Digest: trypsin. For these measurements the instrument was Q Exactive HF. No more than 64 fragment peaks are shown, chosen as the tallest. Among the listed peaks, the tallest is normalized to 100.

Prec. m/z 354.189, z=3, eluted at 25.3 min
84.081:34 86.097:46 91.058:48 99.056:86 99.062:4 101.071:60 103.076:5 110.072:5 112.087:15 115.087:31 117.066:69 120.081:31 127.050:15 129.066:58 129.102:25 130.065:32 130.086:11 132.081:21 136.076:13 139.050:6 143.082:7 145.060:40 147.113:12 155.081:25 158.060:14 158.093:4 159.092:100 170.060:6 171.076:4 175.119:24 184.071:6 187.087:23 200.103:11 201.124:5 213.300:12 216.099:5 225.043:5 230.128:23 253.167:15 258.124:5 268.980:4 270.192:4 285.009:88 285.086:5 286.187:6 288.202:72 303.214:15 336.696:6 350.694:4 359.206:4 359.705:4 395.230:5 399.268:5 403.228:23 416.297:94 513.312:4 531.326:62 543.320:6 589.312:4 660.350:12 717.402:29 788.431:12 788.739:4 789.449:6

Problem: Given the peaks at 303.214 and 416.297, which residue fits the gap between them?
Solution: Spacing 113.083 -> leucine or isoleucine (L/I), residue mass 113.084.

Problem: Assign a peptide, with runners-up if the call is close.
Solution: GSGAAWDLRK
Certainty: confident

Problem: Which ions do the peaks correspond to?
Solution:
84.081 → Imm-K-17
86.097 → Imm-L/I
112.087 → Imm-R-17
117.066 → a2
127.050 → b2-18
129.102 → y1-18
130.086 → y1-17
145.060 → b2
147.113 → y1
159.092 → Imm-W
184.071 → b3-18
200.103 → internal-GAA
216.099 → internal-SGA
286.187 → y2-17
303.214 → y2
350.694 → y5-17^2+
359.206 → y5^2+
399.268 → y3-17
416.297 → y3
513.312 → y4-18
531.326 → y4
717.402 → y5

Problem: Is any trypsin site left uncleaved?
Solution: The sequence shows 1: after R9.

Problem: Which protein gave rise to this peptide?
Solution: NADH-quinone oxidoreductase subunit D (nuoD, A0A1I7NG75, Hyphomicrobium facile), residues 224 to 233; the same sequence is also encoded elsewhere (other genes: 1).